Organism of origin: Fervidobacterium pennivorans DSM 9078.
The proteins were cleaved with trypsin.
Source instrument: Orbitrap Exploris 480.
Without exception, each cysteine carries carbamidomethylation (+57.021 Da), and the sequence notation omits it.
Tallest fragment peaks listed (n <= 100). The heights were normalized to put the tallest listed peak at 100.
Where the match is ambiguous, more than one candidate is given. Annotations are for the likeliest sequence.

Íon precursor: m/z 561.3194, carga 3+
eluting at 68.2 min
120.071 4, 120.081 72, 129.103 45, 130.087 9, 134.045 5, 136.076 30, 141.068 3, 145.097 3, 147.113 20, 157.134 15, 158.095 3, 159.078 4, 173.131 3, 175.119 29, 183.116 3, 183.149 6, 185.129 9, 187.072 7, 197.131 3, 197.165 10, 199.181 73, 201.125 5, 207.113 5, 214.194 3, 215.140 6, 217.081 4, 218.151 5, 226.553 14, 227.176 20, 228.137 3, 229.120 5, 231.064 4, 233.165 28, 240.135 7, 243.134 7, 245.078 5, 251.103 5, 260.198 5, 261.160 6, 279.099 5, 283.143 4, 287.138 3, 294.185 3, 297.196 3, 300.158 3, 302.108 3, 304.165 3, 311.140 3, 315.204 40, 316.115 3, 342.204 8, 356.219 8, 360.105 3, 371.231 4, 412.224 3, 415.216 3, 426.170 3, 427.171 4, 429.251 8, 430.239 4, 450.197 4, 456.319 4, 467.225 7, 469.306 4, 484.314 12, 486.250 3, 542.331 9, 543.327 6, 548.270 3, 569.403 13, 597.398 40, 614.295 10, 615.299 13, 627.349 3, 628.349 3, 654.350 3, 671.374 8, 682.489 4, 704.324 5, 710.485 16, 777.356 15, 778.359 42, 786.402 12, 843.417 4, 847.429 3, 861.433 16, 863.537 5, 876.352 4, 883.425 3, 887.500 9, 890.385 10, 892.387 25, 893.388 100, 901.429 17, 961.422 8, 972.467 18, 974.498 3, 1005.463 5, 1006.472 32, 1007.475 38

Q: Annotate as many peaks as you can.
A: y1-H2O (129.10) | y1-NH3 (130.09) | y1 (147.11) | y2-NH3 (201.13) | a2 (214.19) | y2 (218.15) | internal NPA (283.14) | internal IAD (300.16) | y3 (315.20) | internal IEL (356.22) | internal DDQ(deam) (360.11) | b3 (371.23) | y4-NH3 (412.22) | y4 (429.25) | a4 (456.32) | internal IELI (469.31) | b4 (484.31) | y5 (542.33) | a5 (569.40) | b5 (597.40) | b11(2+) (627.35) | y6-NH3 (654.35) | y6 (671.37) | a6 (682.49) | b6 (710.49) | y7 (786.40) | y8-H2O (883.43) | y8 (901.43) | y9 (972.47)

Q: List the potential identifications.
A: KIELIIADDQ(deam)LNPAK
Match confidence: secure

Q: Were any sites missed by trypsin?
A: 1, after K1.

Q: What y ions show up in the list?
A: y1, y2, y3, y4, y5, y6, y7, y8 and y9.

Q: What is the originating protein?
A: Amino acid/amide ABC transporter substrate-binding protein, HAAT family (Ferpe_0633, H9UB69), residues 68 to 82.